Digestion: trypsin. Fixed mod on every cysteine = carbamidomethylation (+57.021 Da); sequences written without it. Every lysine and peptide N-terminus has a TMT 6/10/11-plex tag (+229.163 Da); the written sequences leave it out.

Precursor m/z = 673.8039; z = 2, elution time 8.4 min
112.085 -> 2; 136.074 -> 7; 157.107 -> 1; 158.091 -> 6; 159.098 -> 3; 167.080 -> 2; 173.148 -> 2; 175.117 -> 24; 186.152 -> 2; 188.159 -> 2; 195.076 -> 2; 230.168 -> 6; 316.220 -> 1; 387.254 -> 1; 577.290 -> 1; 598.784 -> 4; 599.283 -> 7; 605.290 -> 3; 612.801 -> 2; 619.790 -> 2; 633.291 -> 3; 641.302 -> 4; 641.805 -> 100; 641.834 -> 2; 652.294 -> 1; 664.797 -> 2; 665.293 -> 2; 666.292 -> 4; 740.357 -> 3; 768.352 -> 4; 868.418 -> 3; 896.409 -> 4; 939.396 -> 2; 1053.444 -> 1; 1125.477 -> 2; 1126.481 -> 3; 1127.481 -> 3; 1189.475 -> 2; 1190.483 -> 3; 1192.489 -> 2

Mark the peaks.
  175.12 y1 +R
  605.29 b3 +NCT
  768.35 b4 +Y
  896.41 b5 +Q
  157.11 y1-H2O
  158.09 y1-NH3
  939.40 y7-CH4SO
  316.22 a1
  577.29 a3
  740.36 a4
  868.42 a5
  641.81 precursor-CH4SO++
  664.80 precursor-H2O++
  665.29 precursor-NH3++
  136.07 Imm-Y
  230.17 tag ion

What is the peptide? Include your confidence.
#1 NCTYQM[Oxidation]ER 0.99

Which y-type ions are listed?
y1.

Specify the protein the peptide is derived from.
40S ribosomal protein SA (HaLaN_08023, A0A699YSZ8, Haematococcus lacustris), residues 34 to 41.

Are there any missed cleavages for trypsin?
None were missed.